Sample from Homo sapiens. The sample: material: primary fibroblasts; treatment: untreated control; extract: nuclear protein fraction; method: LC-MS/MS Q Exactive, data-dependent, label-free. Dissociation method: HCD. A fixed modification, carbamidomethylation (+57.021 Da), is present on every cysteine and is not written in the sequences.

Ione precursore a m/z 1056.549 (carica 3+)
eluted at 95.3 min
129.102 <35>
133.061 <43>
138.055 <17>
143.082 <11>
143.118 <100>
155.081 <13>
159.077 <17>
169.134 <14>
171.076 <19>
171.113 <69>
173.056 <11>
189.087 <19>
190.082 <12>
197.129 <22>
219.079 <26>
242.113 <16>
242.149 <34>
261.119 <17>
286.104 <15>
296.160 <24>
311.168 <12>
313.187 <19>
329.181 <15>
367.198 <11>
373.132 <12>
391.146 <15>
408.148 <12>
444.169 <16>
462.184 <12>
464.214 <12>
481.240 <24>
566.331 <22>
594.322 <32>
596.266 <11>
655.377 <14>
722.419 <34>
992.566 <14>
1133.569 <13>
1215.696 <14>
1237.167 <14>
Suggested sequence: GIASTSDPPTANIKPTPVVSTPSKVTAAAM[+15.9949]AGN (90%)
Modifications: oxidation on M30; Theoretical neutral mass: 3166.6180 Da; Intensity explained: 52%; Backbone bonds with an ion: 7 of 32; Protein match: Nucleoprotein TPR (TPR, P12270); Species: Homo sapiens; Neutral mass: 3166.625 Da; Order not fixed by the main ion series: G1-I2, T5-T21, P22-M30
Ions assigned:
133.06	y1
143.12	a2
171.11	b2
173.06	y2-NH3
190.08	y2
242.15	b3
261.12	y3
296.16	internal PPT
311.17	b4-H2O
313.19	internal PSK
329.18	b4
367.20	internal PPTA
391.15	internal STSD
481.24	internal PPTAN
594.32	internal PPTANI
1133.57	y12